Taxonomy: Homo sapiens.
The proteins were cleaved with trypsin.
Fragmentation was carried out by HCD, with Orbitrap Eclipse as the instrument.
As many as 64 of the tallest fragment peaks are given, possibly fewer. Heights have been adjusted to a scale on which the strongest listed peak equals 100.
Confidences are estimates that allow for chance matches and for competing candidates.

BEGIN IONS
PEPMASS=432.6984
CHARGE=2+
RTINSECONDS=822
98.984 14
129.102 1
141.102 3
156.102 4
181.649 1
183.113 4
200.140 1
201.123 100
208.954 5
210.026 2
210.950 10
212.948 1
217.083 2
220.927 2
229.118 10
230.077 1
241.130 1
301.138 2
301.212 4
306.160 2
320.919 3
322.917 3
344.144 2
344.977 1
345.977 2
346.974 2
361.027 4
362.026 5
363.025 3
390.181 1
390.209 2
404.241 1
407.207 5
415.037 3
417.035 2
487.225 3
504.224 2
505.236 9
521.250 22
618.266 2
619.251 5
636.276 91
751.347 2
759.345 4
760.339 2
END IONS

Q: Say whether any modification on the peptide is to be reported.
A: Nope.

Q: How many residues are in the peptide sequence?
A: 7 residues in total.

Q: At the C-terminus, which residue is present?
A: The residue is serine (S).

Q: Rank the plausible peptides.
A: VEDMQRS [very likely, 95%]

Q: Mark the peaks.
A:
- 390.209: y3
- 521.250: y4
- 636.276: y5
- 229.118: b2
- 344.144: b3
- 759.345: b6
- 504.224: y4-NH3
- 618.266: y5-H2O
- 619.251: y5-NH3
- 201.123: a2

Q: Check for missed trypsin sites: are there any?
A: 1 in total, after R6.